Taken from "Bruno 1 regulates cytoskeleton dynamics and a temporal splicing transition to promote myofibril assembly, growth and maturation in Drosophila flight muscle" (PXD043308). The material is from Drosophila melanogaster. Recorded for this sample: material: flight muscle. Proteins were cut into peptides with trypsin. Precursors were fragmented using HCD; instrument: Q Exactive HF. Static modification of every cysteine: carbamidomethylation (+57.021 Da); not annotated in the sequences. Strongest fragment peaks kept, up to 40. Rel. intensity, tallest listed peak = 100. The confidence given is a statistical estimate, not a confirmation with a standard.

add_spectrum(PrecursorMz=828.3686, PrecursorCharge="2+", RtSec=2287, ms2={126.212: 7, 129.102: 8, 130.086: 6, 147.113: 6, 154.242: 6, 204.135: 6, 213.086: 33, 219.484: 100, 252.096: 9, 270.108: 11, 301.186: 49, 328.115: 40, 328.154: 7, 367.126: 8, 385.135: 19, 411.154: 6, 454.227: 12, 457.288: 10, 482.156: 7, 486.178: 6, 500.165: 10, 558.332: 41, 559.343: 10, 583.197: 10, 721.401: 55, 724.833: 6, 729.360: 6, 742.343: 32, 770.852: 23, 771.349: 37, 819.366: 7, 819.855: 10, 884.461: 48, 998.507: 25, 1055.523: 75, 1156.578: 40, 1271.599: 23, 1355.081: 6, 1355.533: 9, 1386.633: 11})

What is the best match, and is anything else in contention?
DGPDDTGNYYTRPGK - 0.99

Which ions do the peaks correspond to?
1055.52 -> y9; 721.40 -> y6; 301.19 -> y3; 884.46 -> y7; 558.33 -> y5; 1156.58 -> y10; 328.12 -> int PDD; 771.35 -> y14++ 13C; 213.09 -> int PD; 742.34 -> y13++; 998.51 -> y8; 770.85 -> y14++; 1271.60 -> y11; 385.14 -> b4; 1386.63 -> y12; 270.11 -> b3; 819.86 -> precursor-NH3++; 457.29 -> y4; 583.20 -> b6-H2O; 500.17 -> b5; 1355.53 -> b12; 252.10 -> b3-H2O; 367.13 -> b4-H2O; 129.10 -> y1-H2O; 482.16 -> b5-H2O; 819.37 -> precursor-H2O++; 204.14 -> y2; 147.11 -> y1; 130.09 -> y1-NH3

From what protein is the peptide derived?
Cytochrome c1, heme protein, mitochondrial (Cyt-c1, Q9VRL0), residues 137 to 151.